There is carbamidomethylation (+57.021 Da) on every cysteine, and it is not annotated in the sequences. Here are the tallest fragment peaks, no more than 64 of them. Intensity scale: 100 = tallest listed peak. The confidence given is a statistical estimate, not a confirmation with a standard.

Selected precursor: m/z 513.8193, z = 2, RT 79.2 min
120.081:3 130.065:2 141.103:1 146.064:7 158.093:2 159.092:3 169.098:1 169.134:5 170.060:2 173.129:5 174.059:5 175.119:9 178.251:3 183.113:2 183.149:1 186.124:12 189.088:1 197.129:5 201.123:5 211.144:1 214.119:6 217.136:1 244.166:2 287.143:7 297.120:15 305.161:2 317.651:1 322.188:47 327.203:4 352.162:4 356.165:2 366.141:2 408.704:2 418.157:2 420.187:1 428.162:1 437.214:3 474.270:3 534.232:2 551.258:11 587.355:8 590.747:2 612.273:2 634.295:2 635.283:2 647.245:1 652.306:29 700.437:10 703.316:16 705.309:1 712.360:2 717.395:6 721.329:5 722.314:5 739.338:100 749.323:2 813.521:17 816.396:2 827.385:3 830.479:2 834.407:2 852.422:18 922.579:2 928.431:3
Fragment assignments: {"175.119": "y1", "474.270": "y4", "587.355": "y5", "700.437": "y6", "813.521": "y7", "214.119": "b2", "327.203": "b3", "158.093": "y1-17", "186.124": "a2"}
Candidate peptides: {"NVLLIALDR": "99%"}
Modifications: none
Formula: C46H83N13O13
Monoisotopic mass: 1025.6233 Da
Mass error: +0.7 ppm
Intensity explained: 16%
Order not fixed by the main ion series: N1-V2, A6-D8

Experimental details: The material is from Moorella thermoacetica ATCC 39073. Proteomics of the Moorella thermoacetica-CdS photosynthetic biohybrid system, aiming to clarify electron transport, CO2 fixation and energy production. Conditions of this sample: strain: ATCC 39073. Enzyme used for proteolysis: trypsin. Fragmentation by HCD; spectra measured on Orbitrap Fusion Lumos.